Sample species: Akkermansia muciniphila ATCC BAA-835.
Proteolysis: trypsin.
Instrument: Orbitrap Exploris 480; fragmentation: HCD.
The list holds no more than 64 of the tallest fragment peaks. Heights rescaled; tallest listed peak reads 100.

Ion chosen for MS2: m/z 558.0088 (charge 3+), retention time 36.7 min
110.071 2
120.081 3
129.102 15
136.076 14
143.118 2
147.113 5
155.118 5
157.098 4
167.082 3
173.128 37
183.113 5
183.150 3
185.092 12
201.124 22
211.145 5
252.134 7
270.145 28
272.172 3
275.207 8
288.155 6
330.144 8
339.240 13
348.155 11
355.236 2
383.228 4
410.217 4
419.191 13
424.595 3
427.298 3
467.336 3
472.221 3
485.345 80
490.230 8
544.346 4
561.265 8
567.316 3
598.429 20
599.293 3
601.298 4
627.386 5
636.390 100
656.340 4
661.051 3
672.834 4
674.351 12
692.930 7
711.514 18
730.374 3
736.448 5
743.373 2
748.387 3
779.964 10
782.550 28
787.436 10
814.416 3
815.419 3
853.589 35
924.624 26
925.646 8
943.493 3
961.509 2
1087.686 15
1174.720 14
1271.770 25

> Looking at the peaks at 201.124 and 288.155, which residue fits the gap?
The observed gap, 87.031, agrees with the residue mass of serine (S), 87.032.

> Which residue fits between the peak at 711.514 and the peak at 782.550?
Here the gap is 71.036, a match for alanine (A) with its residue mass of 71.037.

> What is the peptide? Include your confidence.
ISSLPSYAAALIPLKK
ID confidence: 99%

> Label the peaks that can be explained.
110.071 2 unassigned
120.081 3 unassigned
129.102 15 y1-H2O
136.076 14 Imm-Y
143.118 2 unassigned
147.113 5 y1
155.118 5 unassigned
157.098 4 int PS-CO
167.082 3 int PS-H2O
173.128 37 a2
183.113 5 b2-H2O
183.150 3 int LP-CO
185.092 12 int PS
201.124 22 b2
211.145 5 int LP
252.134 7 unassigned
270.145 28 b3-H2O
272.172 3 unassigned
275.207 8 y2
288.155 6 b3
330.144 8 int PSY-H2O
339.240 13 int PLK
348.155 11 int PSY
355.236 2 unassigned
383.228 4 b4-H2O
410.217 4 unassigned
419.191 13 int PSYA
424.595 3 unassigned
427.298 3 y8²⁺
467.336 3 y4-H2O
472.221 3 unassigned
485.345 80 y4
490.230 8 int PSYAA
544.346 4 y10²⁺
561.265 8 int PSYAAA
567.316 3 b6-H2O
598.429 20 y5
599.293 3 unassigned
601.298 4 unassigned
627.386 5 y12-H2O²⁺
636.390 100 y12²⁺
656.340 4 unassigned
661.051 3 unassigned
672.834 4 unassigned
674.351 12 unassigned
692.930 7 y13²⁺
711.514 18 y6
730.374 3 b7-H2O
736.448 5 y14²⁺
743.373 2 unassigned
748.387 3 b7
779.964 10 y15²⁺
782.550 28 y7
787.436 10 unassigned
814.416 3 unassigned
815.419 3 unassigned
853.589 35 y8
924.624 26 y9
925.646 8 unassigned
943.493 3 b10-H2O
961.509 2 unassigned
1087.686 15 y10
1174.720 14 y11
1271.770 25 y12

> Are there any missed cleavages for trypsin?
Yes; the enzyme missed 1, after K15.

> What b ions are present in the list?
b2, b3 and b7.

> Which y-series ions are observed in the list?
y1, y2, y4, y5, y6, y7, y8, y9, y10, y11, y12, y13, y14 and y15.

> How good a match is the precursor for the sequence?
With a calculated m/z of 558.0063, the error comes to +4.5 ppm.